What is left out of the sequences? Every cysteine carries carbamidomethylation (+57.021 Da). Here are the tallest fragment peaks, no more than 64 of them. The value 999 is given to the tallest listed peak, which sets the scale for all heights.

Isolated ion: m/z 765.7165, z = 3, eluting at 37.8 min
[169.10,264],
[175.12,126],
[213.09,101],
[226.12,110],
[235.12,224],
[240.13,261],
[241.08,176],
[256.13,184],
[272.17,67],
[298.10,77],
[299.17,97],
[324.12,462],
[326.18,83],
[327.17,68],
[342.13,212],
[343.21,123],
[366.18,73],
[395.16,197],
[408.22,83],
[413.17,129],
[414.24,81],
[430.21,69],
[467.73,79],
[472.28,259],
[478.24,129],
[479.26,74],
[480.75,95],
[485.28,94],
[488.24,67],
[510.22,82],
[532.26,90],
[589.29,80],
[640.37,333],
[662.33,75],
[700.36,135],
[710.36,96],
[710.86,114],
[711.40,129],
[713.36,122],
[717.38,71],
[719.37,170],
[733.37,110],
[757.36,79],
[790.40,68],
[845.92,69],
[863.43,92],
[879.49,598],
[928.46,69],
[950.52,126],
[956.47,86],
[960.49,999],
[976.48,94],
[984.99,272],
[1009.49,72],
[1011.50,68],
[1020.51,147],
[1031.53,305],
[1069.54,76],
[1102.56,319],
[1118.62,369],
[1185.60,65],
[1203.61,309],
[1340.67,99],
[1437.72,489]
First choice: TGPAGGFQAAPHTAAPYSQAAPAR
Conf.: high
Chemical formula: C101H151N31O31
Monoisotopic mass: 2294.1192 Da
Precursor mass error: +3.7 ppm
Bonds covered: 15 of 23
Protein's organism: Mus musculus
Ions assigned:
960.49: y9
1437.72: y14
1102.56: y11
1203.61: y12
1031.53: y10
984.99: y20²⁺
169.10: int(PA)
240.13: int(AAP)
235.12: int(PH)
256.13: b3
719.37: y14²⁺
1020.51: y21²⁺
478.24: int(PHTAA)
175.12: y1
343.21: y3
710.86: y14-NH3²⁺
226.12: int(GPA)
1340.67: y13
299.17: a4
710.36: y14-H2O²⁺
480.75: y9²⁺
485.28: y5
976.48: y20-NH3²⁺
863.43: y8
956.47: y19²⁺
414.24: y4
662.33: y13-NH3²⁺
366.18: b5-H2O
430.21: int(PAGGF)
845.92: y17-NH3²⁺
327.17: b4
1011.50: y21-H2O²⁺
790.40: y16²⁺
1185.60: y12-H2O

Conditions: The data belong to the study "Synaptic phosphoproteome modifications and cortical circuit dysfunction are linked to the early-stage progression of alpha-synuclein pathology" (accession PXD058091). This one is from Mus musculus. Recorded for this sample: strain: C57; material: sensorimotor cortex homogenate; treatment: monomeric alpha-synuclein (control); time: 3 months post-injection; extract: phosphopeptide enrichment (PolyMAC). Proteolytic enzyme: trypsin. MS instrument: Orbitrap Fusion Lumos | fragmentation: HCD.